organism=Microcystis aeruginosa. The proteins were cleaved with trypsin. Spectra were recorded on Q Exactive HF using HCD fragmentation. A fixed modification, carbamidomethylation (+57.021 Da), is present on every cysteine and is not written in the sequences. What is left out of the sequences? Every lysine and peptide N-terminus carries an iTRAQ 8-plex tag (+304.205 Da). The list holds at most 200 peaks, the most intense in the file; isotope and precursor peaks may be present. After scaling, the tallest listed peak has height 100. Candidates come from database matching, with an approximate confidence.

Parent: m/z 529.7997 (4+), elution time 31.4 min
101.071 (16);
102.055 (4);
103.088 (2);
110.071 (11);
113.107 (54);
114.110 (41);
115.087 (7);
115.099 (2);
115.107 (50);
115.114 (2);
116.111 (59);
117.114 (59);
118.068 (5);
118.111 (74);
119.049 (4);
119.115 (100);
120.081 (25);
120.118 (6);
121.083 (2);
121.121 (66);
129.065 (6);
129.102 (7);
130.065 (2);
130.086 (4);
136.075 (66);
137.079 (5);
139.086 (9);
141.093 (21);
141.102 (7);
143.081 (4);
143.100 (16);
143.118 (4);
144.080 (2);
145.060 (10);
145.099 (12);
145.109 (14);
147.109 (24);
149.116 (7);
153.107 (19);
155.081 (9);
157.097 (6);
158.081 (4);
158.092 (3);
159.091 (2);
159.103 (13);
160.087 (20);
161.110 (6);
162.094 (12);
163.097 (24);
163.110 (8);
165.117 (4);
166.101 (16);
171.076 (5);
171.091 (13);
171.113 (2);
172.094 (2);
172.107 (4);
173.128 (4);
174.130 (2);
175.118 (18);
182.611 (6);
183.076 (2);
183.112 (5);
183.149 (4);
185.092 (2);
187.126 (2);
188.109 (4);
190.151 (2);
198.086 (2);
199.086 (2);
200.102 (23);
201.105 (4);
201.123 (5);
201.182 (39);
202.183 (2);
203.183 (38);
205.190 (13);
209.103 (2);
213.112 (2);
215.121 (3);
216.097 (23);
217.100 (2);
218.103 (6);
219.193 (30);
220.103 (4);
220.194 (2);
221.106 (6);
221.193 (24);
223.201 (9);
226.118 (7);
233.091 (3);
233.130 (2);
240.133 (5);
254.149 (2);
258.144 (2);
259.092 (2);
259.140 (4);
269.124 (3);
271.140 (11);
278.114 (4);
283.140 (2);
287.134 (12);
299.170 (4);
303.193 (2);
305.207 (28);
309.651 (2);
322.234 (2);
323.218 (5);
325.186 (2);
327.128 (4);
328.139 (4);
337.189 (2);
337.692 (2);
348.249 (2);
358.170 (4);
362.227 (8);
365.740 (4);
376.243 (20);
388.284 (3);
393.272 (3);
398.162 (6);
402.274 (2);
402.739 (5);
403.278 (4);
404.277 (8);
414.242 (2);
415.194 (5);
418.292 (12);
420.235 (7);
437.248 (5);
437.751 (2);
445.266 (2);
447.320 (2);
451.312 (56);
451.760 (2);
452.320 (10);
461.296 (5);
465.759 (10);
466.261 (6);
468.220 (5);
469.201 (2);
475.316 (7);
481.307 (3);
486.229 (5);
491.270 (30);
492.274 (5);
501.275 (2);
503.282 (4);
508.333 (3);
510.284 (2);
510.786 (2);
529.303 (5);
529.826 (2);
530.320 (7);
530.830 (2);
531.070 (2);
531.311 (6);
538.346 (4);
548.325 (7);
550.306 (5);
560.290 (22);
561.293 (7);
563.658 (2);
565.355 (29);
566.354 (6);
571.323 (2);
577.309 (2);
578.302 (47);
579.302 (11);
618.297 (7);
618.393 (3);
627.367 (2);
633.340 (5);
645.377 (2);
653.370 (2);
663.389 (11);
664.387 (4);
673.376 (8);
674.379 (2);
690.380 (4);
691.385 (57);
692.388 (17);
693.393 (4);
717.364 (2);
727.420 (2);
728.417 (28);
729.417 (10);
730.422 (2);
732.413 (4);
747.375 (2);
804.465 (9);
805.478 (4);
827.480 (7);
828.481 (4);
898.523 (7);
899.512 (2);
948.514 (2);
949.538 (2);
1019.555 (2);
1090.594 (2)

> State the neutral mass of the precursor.
(m/z − 1.00728) × 4 = 2115.170 Da.

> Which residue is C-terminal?
Lysine [K].

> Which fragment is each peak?
451.312: y1 | 565.355: y2 | 728.417: y3 | 827.480: y4 | 414.242: y4^2 | 898.523: y5 | 376.243: b1 | 491.270: b2 | 578.302: b3 | 691.385: b4 | 804.465: b5 | 948.514: b7 | 1019.555: b8 | 1090.594: b9 | 548.325: y2-17 | 560.290: b3-18 | 673.376: b4-18 | 348.249: a1 | 550.306: a3 | 663.389: a4 | 198.086: SGA-18 internal | 200.102: GAA internal | 216.097: SGA internal | 287.134: SGAA internal | 299.170: QAV internal | 101.071: immonium Q | 136.075: immonium Y | 305.207: whole tag | 113.107: reporter ion | 114.110: reporter ion | 115.107: reporter ion | 115.114: reporter ion | 116.111: reporter ion | 117.114: reporter ion | 118.111: reporter ion | 119.115: reporter ion | 120.118: reporter ion | 121.121: reporter ion | 137.079: immonium Y isotope | 201.105: GAA internal isotope | 217.100: SGA internal isotope | 452.320: y1 isotope | 492.274: b2 isotope | 561.293: b3-18 isotope | 566.354: y2 isotope | 579.302: b3 isotope | 664.387: a4 isotope | 674.379: b4-18 isotope | 692.388: b4 isotope | 693.393: b4 2nd isotope | 729.417: y3 isotope | 730.422: y3 2nd isotope | 828.481: y4 isotope

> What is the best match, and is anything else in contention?
1. AN[Deamidated]SLISGAAQAVYNK 99%

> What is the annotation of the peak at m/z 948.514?
m/z: 948.514 | Ion: b7 | Description: the first 7 residues (ANSLISG), charge 1+

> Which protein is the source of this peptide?
Phycocyanin alpha subunit (cpcA1, B0JHB6), residues 48 to 62.